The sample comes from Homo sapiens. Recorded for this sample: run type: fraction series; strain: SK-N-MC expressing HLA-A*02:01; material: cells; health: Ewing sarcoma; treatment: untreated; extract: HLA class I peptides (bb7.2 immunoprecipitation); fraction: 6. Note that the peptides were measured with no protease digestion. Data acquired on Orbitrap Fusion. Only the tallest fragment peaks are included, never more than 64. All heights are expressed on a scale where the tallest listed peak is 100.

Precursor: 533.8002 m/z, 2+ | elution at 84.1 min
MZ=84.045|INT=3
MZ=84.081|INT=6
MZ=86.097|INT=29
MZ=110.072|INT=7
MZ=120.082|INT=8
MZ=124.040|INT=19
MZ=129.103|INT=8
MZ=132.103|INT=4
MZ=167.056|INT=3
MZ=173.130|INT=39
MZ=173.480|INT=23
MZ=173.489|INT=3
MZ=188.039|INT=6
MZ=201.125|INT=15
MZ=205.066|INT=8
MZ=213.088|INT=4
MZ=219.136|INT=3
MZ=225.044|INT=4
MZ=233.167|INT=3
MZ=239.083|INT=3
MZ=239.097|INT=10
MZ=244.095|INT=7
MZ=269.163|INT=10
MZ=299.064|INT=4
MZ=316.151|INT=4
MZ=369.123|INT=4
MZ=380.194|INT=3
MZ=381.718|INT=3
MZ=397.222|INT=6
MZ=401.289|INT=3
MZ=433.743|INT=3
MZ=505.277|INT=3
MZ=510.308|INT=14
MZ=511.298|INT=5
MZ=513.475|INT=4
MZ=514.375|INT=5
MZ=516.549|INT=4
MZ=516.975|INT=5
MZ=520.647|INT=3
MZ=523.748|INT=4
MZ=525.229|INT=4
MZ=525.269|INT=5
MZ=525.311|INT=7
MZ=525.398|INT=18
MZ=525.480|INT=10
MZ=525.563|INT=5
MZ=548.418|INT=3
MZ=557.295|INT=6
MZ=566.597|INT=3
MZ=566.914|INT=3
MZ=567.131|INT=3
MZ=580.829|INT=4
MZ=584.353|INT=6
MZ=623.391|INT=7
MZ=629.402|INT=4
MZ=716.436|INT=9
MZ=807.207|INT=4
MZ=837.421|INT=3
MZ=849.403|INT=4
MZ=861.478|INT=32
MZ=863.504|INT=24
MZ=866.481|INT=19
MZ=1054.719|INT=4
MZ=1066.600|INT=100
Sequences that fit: {"SLDQIIQHL": "very high, 99%"}
PTMs: none
Molecular formula: C47H79N13O15
Explained intensity: 45%
Bonds covered: 7 of 8
From protein: Regulator of telomere elongation helicase 1 (RTEL1, Q9NZ71)
Neutral mass: 1065.586 Da
Annotation: 132.103: y1; 269.163: y2; 397.222: y3; 510.308: y4; 623.391: y5; 866.481: y7; 433.743: y7^2; 201.125: b2; 316.151: b3; 557.295: b5; 380.194: y3-NH3; 173.130: a2; 1066.600: parent; 84.045: imm Q-NH3; 86.097: imm L/I; 110.072: imm H